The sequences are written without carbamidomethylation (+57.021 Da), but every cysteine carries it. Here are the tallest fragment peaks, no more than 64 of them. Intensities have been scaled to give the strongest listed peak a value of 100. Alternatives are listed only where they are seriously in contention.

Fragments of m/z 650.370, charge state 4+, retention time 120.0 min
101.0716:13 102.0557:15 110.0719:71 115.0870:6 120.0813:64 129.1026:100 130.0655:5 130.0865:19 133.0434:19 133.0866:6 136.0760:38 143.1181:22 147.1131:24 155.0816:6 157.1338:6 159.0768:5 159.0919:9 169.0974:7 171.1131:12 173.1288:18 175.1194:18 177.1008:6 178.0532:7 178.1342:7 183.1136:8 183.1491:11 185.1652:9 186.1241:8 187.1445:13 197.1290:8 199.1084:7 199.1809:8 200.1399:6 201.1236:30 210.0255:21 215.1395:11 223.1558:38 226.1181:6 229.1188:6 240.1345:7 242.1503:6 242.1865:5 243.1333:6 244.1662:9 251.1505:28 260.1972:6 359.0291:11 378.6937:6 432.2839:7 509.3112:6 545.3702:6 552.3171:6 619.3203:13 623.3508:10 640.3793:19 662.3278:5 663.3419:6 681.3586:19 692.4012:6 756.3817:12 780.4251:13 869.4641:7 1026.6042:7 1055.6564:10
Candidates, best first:
1. HITSLEVIKAGPHCPTAQLIATLK (90%)
Mods: only the fixed ones | Calculated monoisotopic mass: 2597.4363 Da | Bonds covered: 10 of 23 | Observed mass: 2597.451 Da
Identified fragments: 147.1131 -> y1 +K, 260.1972 -> y2 +L, 432.2839 -> y4 +AT, 545.3702 -> y5 +I, 1055.6564 -> y10, 251.1505 -> b2 +HI, 552.3171 -> b5 +TSL, 681.3586 -> b6 +E, 780.4251 -> b7 +V, 692.4012 -> b13^2+, 129.1026 -> y1-H2O, 130.0865 -> y1-NH3, 242.1865 -> y2-H2O, 663.3419 -> b6-H2O, 223.1558 -> a2, 226.1181 -> int(AGP), 101.0716 -> imm(Q), 102.0557 -> imm(E), 110.0719 -> imm(H), 133.0434 -> imm(C(cam))

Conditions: The origin of the sample is Homo sapiens. The sample: material: peripheral blood mononuclear cells; treatment: inflammatory stimulation; extract: cytoplasmic protein fraction; method: Q Exactive, shotgun LC-MS/MS. Enzyme used for proteolysis: trypsin. Fragment ions were generated by HCD.